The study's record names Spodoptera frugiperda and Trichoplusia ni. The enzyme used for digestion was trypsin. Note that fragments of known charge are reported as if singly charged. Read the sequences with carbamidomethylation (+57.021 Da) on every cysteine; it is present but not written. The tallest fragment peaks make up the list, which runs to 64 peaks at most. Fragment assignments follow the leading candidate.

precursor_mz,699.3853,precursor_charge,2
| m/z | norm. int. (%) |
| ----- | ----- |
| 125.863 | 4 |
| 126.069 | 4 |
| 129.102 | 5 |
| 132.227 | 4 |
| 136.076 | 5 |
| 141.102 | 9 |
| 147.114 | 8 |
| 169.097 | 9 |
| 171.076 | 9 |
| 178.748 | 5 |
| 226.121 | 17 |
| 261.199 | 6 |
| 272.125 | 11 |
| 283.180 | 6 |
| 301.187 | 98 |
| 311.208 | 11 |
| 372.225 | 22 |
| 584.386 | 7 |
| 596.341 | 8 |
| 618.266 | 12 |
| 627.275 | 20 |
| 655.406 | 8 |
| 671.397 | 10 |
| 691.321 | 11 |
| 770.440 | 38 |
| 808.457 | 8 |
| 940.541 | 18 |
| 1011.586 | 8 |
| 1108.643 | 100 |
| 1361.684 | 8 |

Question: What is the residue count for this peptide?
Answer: The peptide has 15 residues.

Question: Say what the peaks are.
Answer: 147.114 (y1 +K); 301.187 (y3 +PG); 372.225 (y4 +A); 584.386 (y6 +VL); 655.406 (y7 +A); 770.440 (y8 +N(deam)); 940.541 (y10 +GL); 1011.586 (y11 +A); 1108.643 (y12 +P); 129.102 (y1-H2O); 596.341 (y13-H2O(2+)); 171.076 (b2-H2O); 272.125 (b3-H2O); 141.102 (int PA-CO); 169.097 (int PA); 226.121 (int PAG)

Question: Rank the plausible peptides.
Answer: STTPAGLN(deam)AVLAPGK (98%)

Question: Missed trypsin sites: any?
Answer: No, none.

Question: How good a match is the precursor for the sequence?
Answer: The calculated value is m/z 699.3854, and the resulting error is -0.1 ppm.